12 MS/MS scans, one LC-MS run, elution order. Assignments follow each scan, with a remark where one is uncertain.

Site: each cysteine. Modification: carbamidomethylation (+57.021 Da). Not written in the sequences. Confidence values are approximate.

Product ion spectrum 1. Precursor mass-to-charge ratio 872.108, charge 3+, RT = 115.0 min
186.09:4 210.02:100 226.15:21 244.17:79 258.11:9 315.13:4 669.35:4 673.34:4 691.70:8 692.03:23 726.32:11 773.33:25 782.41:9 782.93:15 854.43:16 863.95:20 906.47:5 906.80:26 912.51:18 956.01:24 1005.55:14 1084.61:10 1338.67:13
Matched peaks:
186.09	b2
226.15	y2-18
244.17	y2
315.13	b3
669.35	internal PSIKQD
773.33	b7
782.41	y14^2
863.95	y15^2
912.51	y8
956.01	y17^2
1005.55	y18^2
1338.67	y12
Possible sequences:
* ANECQVALYPKPDDVPSIKQDPK at M+2 (fairly confident)
Chemical formula: C114H182N30O38S
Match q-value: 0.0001
Protein's organism: Pseudomonas putida
Stretches of unproven order: A1-N2, C4-Q5, P10-K11, P12-V15, P16-D21, P22-K23

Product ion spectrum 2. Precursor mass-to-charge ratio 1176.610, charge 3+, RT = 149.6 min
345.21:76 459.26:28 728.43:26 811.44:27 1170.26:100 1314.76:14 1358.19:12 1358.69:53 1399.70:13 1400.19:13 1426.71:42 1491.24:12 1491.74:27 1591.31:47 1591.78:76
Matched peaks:
345.21	y3
459.26	y4
728.43	y7
811.44	b7
1170.26	prec-17^3
1358.19	y25^2
1358.69	y25^2 iso1
1399.70	b25^2
1426.71	y26^2
1491.24	y27^2
1491.74	y27^2 iso1
1591.31	b29^2
Possible sequences:
* GKLFVEHGQEIYNGQIIGLNSRDNDLGVNPTK at M+2 (tentative)

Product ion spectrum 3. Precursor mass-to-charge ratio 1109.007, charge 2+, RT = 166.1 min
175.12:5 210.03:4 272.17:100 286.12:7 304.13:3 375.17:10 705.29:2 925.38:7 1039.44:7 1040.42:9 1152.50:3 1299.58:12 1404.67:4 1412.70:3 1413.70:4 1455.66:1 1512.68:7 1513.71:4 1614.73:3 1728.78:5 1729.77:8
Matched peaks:
175.12	y1
272.17	y2
286.12	b3-18
304.13	b3
375.17	b4
705.29	y6
925.38	y8
1039.44	y9
1152.50	y10
1299.58	y11
1455.66	y13
1512.68	y14
1728.78	y16
Possible sequences:
* MTAALDTGGVFINGYCASDPR at M+1 (confident)
Chemical formula: C94H146N26O32S2
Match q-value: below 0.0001
Protein's organism: Pseudomonas putida
Stretches of unproven order: M1-A3, D6-T7, G9-V10, G14-Y15, C16-D19

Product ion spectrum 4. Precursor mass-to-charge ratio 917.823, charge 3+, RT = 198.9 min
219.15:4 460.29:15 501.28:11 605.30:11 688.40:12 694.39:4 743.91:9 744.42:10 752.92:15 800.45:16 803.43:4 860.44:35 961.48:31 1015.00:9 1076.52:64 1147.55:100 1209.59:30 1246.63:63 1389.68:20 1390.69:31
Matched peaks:
460.29	y4
688.40	y6
694.39	b12-18^2
743.91	b13-18^2
744.42	b13-18^2 iso1
752.92	b13^2
800.45	b7
803.43	y7
860.44	y8
961.48	y9
1076.52	y10
1147.55	y11
1246.63	y12
Possible sequences:
* TSKLEQLKQFTTVVADTGDLDAITR at M+1 (fairly confident)
Chemical formula: C119H200N32O42
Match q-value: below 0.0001
Protein's organism: Pseudomonas putida
Stretches of unproven order: T1-L7, K8-V13, L20-D21, A22-R25

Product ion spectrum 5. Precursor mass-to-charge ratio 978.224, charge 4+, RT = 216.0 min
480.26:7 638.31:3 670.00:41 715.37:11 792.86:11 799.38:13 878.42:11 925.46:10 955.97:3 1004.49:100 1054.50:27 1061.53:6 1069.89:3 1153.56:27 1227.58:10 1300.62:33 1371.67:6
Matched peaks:
670.00	y16^3
715.37	y6
792.86	b13^2
955.97	y15^2
1004.49	y16^2
1153.56	y19-17^2
1227.58	b10
1300.62	b22-17^2
Possible sequences:
* ILFHGWNCAQLDEMALPPCHLLYQFHPNVETR at M+3 (tentative)

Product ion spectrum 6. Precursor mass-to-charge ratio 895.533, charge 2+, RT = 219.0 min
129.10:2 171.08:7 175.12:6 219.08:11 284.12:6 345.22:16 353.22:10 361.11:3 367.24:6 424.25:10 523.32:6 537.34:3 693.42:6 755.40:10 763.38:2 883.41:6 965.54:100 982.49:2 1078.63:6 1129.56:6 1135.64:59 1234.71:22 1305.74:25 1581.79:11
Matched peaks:
175.12	y1
345.22	y3
367.24	b4-18
537.34	b6-18
693.42	b8-18
755.40	y7
965.54	y9
1078.63	y10
1135.64	y11
1234.71	y12
1305.74	y13
Possible sequences:
* LGITVAVGLPLPTPDGLR at M+1 (tentative)
* LGITVAVGLPLPTPDGIR at M+1 (tentative)

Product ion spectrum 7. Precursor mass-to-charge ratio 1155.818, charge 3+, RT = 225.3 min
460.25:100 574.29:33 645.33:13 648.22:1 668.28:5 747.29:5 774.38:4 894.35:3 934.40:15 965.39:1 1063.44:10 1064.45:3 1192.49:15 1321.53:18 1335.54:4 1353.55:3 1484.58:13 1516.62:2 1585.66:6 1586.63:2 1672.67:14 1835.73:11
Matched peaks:
460.25	y4
574.29	y5
645.33	y6
747.29	b7
774.38	y7
894.35	b8
934.40	y8
1063.44	y9
1192.49	y10
1321.53	y11
1335.54	b13-18
1353.55	b13
1484.58	y12
1516.62	b14
1672.67	y14
1835.73	y15
Possible sequences:
* VDTCAAEFATDTAYLYSTYEEECEANPSTR at M+1 (confident)
Chemical formula: C146H214N36O58S2
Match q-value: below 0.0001
Protein's organism: Pseudomonas putida
Stretches of unproven order: V1-E7, A9-A13, S17-T18, P27-R30

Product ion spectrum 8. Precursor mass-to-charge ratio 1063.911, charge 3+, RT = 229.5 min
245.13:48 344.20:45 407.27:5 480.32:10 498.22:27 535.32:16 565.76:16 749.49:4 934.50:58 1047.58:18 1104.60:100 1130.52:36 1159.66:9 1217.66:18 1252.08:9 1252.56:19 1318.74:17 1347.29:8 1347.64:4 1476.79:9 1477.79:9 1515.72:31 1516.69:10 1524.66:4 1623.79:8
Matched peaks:
245.13	b2
344.20	b3
407.27	y3
535.32	y4
934.50	y8
1047.58	y9
1104.60	y10
1318.74	y12
1476.79	y14
1477.79	y14 iso1
Possible sequences:
* LMVIGQDDPKVFQLQSATLGLGDQVQFLK at M+1 (fairly confident)
Chemical formula: C144H234N36O43S
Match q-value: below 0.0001
Protein's organism: Pseudomonas putida
Stretches of unproven order: L1-M2, I4-Q15, S16-A17, T18-L19, G22-V25, F27-K29

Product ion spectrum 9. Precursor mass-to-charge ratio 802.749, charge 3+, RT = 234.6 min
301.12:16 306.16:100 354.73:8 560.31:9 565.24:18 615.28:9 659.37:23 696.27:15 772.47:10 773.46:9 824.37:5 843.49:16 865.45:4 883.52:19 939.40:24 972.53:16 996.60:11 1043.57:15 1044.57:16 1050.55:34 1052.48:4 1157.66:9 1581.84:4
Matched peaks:
306.16	y2
565.24	y5
696.27	y6
824.37	y7
883.52	b8
939.40	y8
996.60	b9
1050.55	b19^2
1052.48	y9
1581.84	b14
Possible sequences:
* VGVRNPLFLLDEIDKMGSDMR at M+1 (fairly confident)
Chemical formula: C104H173N29O32S2
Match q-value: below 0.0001
Protein's organism: Pseudomonas putida
Stretches of unproven order: V1-F8, L10-E12, G17-D19, M20-R21

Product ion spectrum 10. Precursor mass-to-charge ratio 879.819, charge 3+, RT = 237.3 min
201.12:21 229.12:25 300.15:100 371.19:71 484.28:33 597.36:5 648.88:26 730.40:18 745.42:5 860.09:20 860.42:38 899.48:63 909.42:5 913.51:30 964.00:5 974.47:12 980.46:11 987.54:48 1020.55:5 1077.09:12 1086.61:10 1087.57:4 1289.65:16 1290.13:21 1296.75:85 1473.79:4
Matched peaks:
201.12	a2
229.12	b2
300.15	b3
371.19	b4
484.28	b5
597.36	b6
745.42	y6
899.48	y17^2
913.51	y8
964.00	y18^2
1020.55	y19^2
1077.09	y20^2
1473.79	y14
Possible sequences:
* DIAAIILEPVQGEGGFLPAPKELMK at M+1 (tentative)
* DIAAIIIEPVQGEGGFLPAPKELMK at M+1 (tentative)

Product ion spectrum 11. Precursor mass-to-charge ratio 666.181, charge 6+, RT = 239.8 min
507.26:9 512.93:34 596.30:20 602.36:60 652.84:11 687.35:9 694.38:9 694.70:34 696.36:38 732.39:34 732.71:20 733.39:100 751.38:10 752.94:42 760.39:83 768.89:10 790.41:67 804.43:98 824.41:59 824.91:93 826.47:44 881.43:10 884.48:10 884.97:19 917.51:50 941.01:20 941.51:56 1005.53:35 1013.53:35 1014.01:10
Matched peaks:
507.26	b13^3
596.30	b10^2
602.36	y6
652.84	b11^2
687.35	b12-18^2
694.38	y19^3
694.70	y19^3 iso1
696.36	b12^2
732.39	y20^3
733.39	y7
751.38	b13-18^2
760.39	b13^2
804.43	y8
824.41	b14^2
824.91	b14^2 iso1
884.48	y16^2
917.51	y9
941.01	y17^2
941.51	y17^2 iso1
1005.53	y18^2
Possible sequences:
* MINKESLTHHISQQFNAELEEVRSHLLAMGGLVEK at M+3 (fairly confident)
Chemical formula: C173H282N50O54S2
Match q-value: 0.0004
Stretches of unproven order: M1-H10, E20-L26, G30-K35

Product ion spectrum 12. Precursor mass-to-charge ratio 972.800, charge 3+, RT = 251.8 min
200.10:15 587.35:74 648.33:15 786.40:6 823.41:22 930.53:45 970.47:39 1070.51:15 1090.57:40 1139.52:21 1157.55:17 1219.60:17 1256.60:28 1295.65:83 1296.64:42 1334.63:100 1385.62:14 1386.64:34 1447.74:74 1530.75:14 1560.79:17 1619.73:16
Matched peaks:
200.10	internal AQ
648.33	y11^2
823.41	y7
970.47	y8
1070.51	b9
1139.52	b10-18
1157.55	b10
1256.60	b11
1295.65	y11
1334.63	y23-18^2
1619.73	b14
Possible sequences:
* DLNRAWQDASVEFSPEVFFAQAQMK at M+2 (fairly confident)
Chemical formula: C131H192N34O40S
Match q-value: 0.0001
Protein's organism: Pseudomonas putida
Stretches of unproven order: D1-A9, E12-S14, P15-V17, F19-K25

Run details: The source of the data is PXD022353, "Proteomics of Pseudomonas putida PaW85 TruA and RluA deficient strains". The sample was obtained from Pseudomonas putida KT2440. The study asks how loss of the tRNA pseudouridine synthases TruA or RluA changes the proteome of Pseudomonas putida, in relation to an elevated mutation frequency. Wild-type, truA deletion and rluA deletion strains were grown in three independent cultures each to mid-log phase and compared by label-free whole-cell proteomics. Sample conditions: strain: PaW85 (KT2440 isogenic); material: whole cells; genotype: truA deletion; medium: M9 glucose + casamino acids; time: mid-log phase. The peptides result from digestion with trypsin. MS/MS acquired on LTQ Orbitrap XL.